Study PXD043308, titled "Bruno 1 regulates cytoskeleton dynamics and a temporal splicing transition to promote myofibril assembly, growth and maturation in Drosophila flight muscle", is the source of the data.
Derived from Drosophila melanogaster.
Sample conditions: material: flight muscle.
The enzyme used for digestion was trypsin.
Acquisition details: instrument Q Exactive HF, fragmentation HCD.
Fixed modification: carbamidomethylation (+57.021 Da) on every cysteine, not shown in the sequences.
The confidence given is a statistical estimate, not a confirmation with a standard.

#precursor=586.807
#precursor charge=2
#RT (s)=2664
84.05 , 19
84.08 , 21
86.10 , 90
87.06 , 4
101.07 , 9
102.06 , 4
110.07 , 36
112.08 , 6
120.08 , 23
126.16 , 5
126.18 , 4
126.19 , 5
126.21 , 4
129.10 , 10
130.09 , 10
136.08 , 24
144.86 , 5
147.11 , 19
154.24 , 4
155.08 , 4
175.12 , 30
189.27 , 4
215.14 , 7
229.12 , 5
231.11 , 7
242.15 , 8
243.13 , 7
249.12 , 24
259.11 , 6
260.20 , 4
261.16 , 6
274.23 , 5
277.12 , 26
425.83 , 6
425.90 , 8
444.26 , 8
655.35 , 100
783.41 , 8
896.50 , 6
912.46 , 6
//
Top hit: EFLQPNPTAR
Certainty: confident, 99%
Mods: none
Molecular formula: C52H81N15O16
Calculated monoisotopic mass: 1171.5986 Da
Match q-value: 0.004
Peak identities: {"y_1 +R": 175.12, "y_4 +PTA": 444.26, "y_6 +PN": 655.35, "y_7 +Q": 783.41, "y_8 +L": 896.50, "b_2 +EF": 277.12, "b_2-18": 259.11, "a_1": 102.06, "a_2": 249.12, "internal-LQ": 242.15, "internal-FL": 261.16, "imm(E-18)": 84.05, "imm(L/I)": 86.10, "imm(N)": 87.06, "imm(Q)": 101.07, "imm(F)": 120.08}